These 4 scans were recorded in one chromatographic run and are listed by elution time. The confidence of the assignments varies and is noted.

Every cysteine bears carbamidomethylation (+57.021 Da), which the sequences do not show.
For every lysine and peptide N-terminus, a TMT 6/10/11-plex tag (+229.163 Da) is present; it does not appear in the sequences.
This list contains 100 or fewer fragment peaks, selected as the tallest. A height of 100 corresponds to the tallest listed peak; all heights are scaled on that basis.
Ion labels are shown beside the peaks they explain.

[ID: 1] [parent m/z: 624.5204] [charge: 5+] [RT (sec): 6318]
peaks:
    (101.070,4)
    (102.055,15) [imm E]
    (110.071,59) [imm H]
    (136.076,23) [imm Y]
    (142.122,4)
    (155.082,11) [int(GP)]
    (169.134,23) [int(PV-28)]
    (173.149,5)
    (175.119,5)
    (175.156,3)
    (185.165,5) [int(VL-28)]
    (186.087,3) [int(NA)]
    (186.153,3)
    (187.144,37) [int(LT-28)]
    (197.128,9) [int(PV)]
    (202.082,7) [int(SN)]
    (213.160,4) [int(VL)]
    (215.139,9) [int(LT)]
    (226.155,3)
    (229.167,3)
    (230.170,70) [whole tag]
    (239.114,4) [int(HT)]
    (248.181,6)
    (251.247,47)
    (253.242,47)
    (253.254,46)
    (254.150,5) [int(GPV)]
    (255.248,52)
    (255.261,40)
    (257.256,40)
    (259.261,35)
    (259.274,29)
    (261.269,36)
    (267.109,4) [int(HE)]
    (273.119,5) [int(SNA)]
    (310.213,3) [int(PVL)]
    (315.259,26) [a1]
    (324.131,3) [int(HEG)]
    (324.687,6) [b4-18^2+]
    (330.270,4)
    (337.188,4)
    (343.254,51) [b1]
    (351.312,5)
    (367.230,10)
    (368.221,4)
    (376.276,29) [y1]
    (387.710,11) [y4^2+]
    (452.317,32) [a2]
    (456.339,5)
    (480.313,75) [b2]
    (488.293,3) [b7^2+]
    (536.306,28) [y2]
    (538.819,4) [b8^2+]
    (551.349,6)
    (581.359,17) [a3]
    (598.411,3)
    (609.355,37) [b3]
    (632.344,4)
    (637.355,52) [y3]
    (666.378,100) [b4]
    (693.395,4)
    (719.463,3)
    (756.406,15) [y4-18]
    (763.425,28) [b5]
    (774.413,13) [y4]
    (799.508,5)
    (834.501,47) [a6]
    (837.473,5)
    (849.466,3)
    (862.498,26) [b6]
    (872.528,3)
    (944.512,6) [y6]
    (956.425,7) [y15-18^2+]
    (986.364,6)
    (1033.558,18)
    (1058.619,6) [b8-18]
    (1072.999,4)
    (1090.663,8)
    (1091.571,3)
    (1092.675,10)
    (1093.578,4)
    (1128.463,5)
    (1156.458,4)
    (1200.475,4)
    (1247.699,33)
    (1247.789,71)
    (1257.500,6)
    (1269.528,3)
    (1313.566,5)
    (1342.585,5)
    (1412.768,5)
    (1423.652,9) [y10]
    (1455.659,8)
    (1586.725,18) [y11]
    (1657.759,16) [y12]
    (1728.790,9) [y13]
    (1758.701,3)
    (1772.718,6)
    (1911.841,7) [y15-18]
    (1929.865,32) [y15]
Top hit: IHEGPVLTISNAAYNNNDGLHTCK and a sodium ion in place of a proton (+21.982 Da), position not fixed by the fragments
Posterior probability: 90%

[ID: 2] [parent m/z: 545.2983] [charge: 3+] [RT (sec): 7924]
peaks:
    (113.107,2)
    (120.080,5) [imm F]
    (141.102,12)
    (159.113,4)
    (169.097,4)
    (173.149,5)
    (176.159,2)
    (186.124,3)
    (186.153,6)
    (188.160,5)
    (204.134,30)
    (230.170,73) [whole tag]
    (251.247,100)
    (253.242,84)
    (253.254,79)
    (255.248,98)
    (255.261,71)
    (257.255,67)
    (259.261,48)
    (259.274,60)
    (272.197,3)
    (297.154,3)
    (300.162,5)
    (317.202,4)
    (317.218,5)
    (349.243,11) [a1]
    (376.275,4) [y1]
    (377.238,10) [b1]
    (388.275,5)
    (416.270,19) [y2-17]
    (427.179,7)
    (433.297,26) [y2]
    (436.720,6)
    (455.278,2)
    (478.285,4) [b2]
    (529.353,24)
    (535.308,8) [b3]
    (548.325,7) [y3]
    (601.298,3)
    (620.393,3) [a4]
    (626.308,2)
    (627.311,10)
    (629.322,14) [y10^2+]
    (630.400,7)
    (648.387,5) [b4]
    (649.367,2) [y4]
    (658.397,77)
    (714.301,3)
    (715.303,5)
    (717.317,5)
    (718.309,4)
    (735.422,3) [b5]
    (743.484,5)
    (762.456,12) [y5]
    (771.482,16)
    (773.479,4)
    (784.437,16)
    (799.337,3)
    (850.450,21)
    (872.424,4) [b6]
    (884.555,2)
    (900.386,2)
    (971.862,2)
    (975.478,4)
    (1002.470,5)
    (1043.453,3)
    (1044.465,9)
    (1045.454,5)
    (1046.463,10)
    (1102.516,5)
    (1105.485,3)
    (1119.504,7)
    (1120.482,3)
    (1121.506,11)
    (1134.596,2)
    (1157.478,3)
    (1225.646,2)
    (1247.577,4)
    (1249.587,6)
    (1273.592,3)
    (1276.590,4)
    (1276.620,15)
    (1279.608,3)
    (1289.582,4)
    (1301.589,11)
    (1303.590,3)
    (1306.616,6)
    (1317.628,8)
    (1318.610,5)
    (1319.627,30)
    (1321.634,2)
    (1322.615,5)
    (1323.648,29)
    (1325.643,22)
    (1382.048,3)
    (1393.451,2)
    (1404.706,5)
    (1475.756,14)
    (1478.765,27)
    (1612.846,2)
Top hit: FTGLSDITDGK and a sodium ion in place of a proton (+21.982 Da), position not fixed by the fragments
Posterior probability: 40%

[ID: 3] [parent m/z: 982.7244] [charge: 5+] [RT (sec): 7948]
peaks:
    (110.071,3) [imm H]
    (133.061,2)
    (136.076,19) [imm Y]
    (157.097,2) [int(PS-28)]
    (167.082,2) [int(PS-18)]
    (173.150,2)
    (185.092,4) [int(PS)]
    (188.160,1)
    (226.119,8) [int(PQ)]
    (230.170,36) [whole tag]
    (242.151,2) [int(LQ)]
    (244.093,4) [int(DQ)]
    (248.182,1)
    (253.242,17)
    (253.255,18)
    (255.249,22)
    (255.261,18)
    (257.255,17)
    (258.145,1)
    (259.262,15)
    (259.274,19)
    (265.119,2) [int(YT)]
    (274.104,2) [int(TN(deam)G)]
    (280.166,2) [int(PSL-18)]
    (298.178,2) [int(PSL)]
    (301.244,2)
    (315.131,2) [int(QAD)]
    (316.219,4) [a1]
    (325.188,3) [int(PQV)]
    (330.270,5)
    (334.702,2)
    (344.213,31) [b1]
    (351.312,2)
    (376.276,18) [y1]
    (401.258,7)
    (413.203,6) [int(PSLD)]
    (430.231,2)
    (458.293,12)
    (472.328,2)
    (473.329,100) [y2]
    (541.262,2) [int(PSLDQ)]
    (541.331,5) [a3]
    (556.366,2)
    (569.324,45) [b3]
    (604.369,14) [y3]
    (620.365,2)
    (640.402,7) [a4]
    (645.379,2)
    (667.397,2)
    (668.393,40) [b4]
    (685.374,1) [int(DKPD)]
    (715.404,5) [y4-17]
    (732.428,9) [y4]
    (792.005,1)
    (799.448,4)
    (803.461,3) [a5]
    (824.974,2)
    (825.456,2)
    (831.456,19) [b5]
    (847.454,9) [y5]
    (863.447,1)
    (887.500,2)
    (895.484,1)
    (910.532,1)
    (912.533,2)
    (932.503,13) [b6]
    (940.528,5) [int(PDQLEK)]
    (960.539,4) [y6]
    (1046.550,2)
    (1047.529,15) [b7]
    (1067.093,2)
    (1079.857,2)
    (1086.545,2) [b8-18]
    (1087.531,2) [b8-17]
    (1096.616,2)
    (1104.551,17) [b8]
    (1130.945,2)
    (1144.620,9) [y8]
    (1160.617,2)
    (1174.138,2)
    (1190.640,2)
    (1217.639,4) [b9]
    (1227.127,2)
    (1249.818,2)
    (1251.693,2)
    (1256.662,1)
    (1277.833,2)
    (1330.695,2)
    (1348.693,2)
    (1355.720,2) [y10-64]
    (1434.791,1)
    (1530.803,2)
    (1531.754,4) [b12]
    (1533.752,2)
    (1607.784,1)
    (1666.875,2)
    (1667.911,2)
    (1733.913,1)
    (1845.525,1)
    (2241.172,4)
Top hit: NPQVYTN(deam)GLQADVHDKPDQLEKPLTM(ox)QPSLDQMPK
Posterior probability: 85%
Theoretical neutral mass: 4908.5813 Da
Bond coverage: 16 of 34
Order not shown by the fragments: P2-Q3, Q10-D12, V13-Q27, P28-S29

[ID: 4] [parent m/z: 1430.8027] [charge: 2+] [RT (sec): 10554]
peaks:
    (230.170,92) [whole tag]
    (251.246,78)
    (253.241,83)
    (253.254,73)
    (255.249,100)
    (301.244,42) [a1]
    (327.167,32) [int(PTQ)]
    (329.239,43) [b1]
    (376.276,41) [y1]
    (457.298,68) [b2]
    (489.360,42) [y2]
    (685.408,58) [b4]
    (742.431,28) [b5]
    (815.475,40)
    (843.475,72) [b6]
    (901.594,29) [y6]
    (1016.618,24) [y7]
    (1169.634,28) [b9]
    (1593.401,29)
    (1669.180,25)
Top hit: VQIDGTPTQVVWYQN(deam)GELIIK
Posterior probability: 80%
Lower-ranked matches: VQIDGTPTQVVWYQNGELIIK as its M+1 isotope - 10%
The extra dalton could be deamidation or an isotope peak.

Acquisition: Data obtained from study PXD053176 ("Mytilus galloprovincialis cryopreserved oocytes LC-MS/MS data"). Biological source: Mytilus galloprovincialis. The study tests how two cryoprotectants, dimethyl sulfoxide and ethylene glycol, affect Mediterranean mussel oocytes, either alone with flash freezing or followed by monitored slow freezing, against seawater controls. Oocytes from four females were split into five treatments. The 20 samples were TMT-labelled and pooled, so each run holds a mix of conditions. Sample conditions: material: oocytes; multiplexed conditions: seawater control, DMSO 1.5 M, ethylene glycol 1.5 M, each cryoprotectant with flash freezing or monitored slow freezing; fraction: 5. Protease for the digest: trypsin. Spectra from LTQ Orbitrap Elite.